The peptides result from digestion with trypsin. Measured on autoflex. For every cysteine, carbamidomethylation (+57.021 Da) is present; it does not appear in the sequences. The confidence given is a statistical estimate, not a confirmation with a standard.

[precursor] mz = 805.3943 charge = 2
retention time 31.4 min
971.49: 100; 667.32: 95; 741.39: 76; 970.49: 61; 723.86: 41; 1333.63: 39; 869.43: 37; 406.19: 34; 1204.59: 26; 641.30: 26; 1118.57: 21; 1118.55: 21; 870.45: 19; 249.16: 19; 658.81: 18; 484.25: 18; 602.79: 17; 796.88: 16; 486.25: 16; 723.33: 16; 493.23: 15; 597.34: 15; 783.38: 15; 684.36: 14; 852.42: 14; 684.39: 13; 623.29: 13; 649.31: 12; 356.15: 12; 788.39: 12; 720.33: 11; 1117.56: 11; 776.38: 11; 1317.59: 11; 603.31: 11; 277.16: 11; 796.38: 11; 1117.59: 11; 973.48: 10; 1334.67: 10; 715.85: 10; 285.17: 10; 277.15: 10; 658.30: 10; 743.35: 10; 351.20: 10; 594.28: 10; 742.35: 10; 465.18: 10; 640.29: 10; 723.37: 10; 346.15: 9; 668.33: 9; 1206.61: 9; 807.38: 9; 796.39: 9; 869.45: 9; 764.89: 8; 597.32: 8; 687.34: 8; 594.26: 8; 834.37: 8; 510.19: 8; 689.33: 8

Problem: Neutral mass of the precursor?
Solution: A neutral mass of 1608.774 Da follows from (m/z − 1.00728) × 2.

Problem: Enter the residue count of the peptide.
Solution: The peptide is 14 residues long.

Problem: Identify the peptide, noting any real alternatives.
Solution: YIESFTQGSIEAHK - almost certain

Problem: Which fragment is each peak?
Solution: 667.32 = y12^2 | 741.39 = y7 | 970.49 = y9 | 723.86 = y13^2 | 1333.63 = y12 | 406.19 = b3 | 1204.59 = y11 | 249.16 = a2 | 658.81 = y12-NH3^2 | 484.25 = y4 | 602.79 = y11^2 | 796.88 = precursor-NH3^2 | 723.33 = b6-H2O | 493.23 = b4 | 684.36 = y6 | 852.42 = y8-NH3 | 1117.56 = y10 | 277.15 = b2 | 594.28 = y11-NH3^2 | 640.29 = b5 | 723.37 = y7-H2O | 796.39 = precursor-H2O^2

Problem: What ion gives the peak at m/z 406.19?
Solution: m/z: 406.19 | Ion: b3 | Description: the first 3 residues (YIE), charge 1+